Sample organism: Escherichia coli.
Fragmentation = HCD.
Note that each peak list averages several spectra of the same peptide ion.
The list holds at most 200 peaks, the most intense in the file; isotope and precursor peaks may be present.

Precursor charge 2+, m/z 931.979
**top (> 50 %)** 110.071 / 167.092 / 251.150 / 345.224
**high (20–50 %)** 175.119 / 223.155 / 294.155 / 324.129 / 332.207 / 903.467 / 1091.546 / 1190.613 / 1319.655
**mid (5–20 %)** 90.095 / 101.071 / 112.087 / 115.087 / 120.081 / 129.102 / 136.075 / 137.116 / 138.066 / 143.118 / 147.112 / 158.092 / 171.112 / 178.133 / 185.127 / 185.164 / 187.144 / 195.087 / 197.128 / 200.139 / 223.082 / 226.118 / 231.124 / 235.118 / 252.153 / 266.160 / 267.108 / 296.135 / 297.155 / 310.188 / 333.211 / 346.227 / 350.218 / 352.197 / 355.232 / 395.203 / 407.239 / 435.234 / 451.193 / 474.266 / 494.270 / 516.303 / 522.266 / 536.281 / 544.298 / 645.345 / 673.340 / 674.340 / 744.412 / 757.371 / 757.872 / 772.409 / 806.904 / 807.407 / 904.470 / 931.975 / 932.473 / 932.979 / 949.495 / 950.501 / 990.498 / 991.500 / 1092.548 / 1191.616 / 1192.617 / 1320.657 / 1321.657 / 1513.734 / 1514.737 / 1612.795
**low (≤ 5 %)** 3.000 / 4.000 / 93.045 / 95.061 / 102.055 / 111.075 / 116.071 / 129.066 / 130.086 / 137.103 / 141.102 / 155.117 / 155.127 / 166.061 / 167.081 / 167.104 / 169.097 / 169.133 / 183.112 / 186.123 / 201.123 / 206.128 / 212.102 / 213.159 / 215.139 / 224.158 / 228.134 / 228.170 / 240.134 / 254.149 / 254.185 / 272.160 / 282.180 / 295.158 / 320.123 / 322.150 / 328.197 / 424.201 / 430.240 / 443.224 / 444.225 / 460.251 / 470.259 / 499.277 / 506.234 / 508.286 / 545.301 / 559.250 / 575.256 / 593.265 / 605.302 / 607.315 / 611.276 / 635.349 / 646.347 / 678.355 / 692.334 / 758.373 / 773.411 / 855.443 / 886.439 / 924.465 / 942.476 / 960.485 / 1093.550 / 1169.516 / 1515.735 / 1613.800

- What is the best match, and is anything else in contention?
  HLVH[Carbamidomethyl]EVTSPQAFDGLR
Confidence: confident, 99%

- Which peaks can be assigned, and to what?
  101.071 [immonium Q]; 102.055 [immonium E]; 110.071 [immonium H]; 111.075 [immonium H iso1]; 112.087 [immonium R-NH3]; 120.081 [immonium F]; 143.118 [int(GL-CO)]; 158.092 [y1-NH3]; 171.112 [int(GL)]; 175.119 [y1]; 183.112 [int(VT-H2O)]; 185.164 [int(LV-CO)]; 201.123 [int(VT)]; 213.159 [int(LV)]; 223.155 [a2]; 224.158 [a2 iso1]; 226.118 [int(PQ)]; 251.150 [b2]; 252.153 [b2 iso1]; 266.160 [int(VH[Carbamidomethyl]-CO)]; 294.155 [int(VH[Carbamidomethyl])]; 295.158 [int(VH[Carbamidomethyl]) iso1]; 296.135 [int(H[Carbamidomethyl]E-CO)]; 297.155 [int(PQA)]; 320.123 [int(FDG)]; 324.129 [int(H[Carbamidomethyl]E)]; 328.197 [y3-NH3]; 332.207 [b3-H2O]; 333.211 [b3-H2O iso1]; 345.224 [y3]; 346.227 [y3 iso1]; 350.218 [b3]; 407.239 [int(LVH[Carbamidomethyl])]; 443.224 [y4-NH3]; 444.225 [int(PQAF)]; 460.251 [y4]; 516.303 [a4]; 522.266 [int(VH[Carbamidomethyl]EV)]; 536.281 [int(LVH[Carbamidomethyl]E)]; 544.298 [b4]; 545.301 [b4 iso1]; 559.250 [int(PQAFD)]; 607.315 [y5]; 645.345 [a5]; 646.347 [a5 iso1]; 673.340 [b5]; 674.340 [b5 iso1]; 678.355 [y6]; 744.412 [a6]; 757.371 [y13(2+)]; 757.872 [y13(2+) iso1]; 758.373 [y13(2+) iso2]; 772.409 [b6]; 773.411 [b6 iso1]; 806.904 [y14(2+)]; 807.407 [y14(2+) iso1]; 855.443 [b7-H2O]; 886.439 [y8-NH3]; 903.467 [y8]; 904.470 [y8 iso1]; 931.975 [p(2+)]; 932.473 [p(2+) iso1]; 932.979 [p(2+) iso2]; 942.476 [b8-H2O]; 960.485 [b8]; 990.498 [y9]; 991.500 [y9 iso1]; 1091.546 [y10]; 1092.548 [y10 iso1]; 1093.550 [y10 iso2]; 1190.613 [y11]; 1191.616 [y11 iso1]; 1192.617 [y11 iso2]; 1319.655 [y12]; 1320.657 [y12 iso1]; 1321.657 [y12 iso2]; 1513.734 [y13]; 1514.737 [y13 iso1]; 1515.735 [y13 iso2]; 1612.795 [y14]; 1613.800 [y14 iso1]

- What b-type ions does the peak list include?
  b2, b3, b4, b5, b6 and b8.

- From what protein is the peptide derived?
  3-isopropylmalate dehydratase large subunit (leuC, P0A6A6), residues 30 to 45.